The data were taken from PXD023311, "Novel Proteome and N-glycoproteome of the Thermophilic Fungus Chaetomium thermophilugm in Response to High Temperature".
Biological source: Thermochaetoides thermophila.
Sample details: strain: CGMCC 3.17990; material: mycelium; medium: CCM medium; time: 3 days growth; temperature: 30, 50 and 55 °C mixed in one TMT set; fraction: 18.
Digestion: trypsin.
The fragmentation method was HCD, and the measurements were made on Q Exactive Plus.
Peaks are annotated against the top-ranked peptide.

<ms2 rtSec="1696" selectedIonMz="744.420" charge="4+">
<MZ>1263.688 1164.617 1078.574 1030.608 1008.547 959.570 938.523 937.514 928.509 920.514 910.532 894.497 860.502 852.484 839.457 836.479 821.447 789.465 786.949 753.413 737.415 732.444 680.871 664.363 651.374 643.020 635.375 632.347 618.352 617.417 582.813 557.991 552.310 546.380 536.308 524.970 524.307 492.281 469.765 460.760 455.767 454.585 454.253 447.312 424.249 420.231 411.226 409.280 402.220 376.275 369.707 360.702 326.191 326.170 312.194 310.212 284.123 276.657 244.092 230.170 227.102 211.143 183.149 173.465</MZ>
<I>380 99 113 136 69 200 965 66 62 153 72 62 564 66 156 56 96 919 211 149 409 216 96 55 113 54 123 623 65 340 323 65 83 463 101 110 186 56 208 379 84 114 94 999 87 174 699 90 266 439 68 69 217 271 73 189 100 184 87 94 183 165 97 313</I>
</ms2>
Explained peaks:
- y1+, 376.275
- y2+, 447.312
- y3+, 546.380
- y4+, 617.417
- y5+, 732.444
- y6+, 789.465
- y7+, 860.502
- y8+, 959.570
- y9+, 1030.608
- b2+, 424.249
- b3+, 552.310
- b3++, 276.657
- b4+, 651.374
- b4++, 326.191
- b5++, 369.707
- b6+, 839.457
- b6++, 420.231
- b7+, 938.523
- b7++, 469.765
- b9+, 1164.617
- b9++, 582.813
- b10+, 1263.688
- b10++, 632.347
- b11++, 680.871
- b12++, 737.415
- b13++, 786.949
- b14++, 836.479
- b16++, 937.514
- b18++, 1008.547
- b5-H2O++, 360.702
- b6-H2O+, 821.447
- b6-H2O++, 411.226
- b7-H2O+, 920.514
- b7-H2O++, 460.760
- b16-H2O++, 928.509
- a7+, 910.532
- int(PL-CO), 183.149
- int(PL), 211.143
- int(PE), 227.102
- int(AGD), 244.092
- int(VPL), 310.212
- int(VPE), 326.170
- int(VPLV), 409.280
- int(PLVVD), 524.307
- int(PEVPL), 536.308
- int(PEVPLV), 635.375
- whole tag, 230.170
Putative peptide: (tmt)-GHQVSTVPEVPLVVDSAAVAGDAVAK(tmt), probability 0.99
Calculated mass: 2973.6541 Da; Intensity explained: 87%; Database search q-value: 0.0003; Stretches of unproven order: G1-H2, P8-E9, D15-S16